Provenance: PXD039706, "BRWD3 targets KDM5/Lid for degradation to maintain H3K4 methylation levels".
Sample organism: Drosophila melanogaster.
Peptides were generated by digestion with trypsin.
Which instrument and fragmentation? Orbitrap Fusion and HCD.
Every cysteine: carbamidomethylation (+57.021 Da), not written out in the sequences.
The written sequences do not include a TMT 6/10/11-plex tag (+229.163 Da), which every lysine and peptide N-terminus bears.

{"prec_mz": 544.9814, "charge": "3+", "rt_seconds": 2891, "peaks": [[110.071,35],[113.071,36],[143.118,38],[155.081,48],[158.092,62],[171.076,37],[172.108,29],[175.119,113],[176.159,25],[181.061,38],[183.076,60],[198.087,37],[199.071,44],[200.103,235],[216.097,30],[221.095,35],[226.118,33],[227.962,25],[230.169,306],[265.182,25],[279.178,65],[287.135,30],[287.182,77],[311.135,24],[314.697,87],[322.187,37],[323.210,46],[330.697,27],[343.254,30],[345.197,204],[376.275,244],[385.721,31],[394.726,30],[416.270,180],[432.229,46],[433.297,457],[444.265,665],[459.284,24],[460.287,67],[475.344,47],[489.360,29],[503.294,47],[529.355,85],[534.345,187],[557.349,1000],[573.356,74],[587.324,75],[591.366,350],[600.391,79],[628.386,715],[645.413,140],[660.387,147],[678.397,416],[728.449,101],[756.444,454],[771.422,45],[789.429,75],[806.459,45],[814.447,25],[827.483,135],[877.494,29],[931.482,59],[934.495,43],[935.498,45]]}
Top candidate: DVIAQAQSGTGK
Certainty: 0.99
Not ruled out: none in contention
Chemical formula: C64[13C]8H123N17[15N]2O23
Calculated monoisotopic mass: 1631.9248 Da
Bonds covered: 11 of 11
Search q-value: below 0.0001
Order taken from the database: none
Peak identities:
* 172.108 = int. AQ-CO
* 198.087 = int. QS-H2O
* 200.103 = int. AQ
* 216.097 = int. QS
* 230.169 = tag ion
* 287.135 = int. AQS
* 287.182 = y4-H2O++
* 330.697 = y5-H2O++
* 345.197 = b1
* 376.275 = y1
* 394.726 = y6-H2O++
* 416.270 = a2
* 433.297 = y2
* 444.265 = b2
* 529.355 = a3
* 534.345 = y3
* 557.349 = b3
* 573.356 = y4-H2O
* 591.366 = y4
* 600.391 = a4
* 628.386 = b4
* 660.387 = y5-H2O
* 678.397 = y5
* 728.449 = a5
* 756.444 = b5
* 789.429 = y6-NH3
* 806.459 = y6
* 827.483 = b6
* 877.494 = y7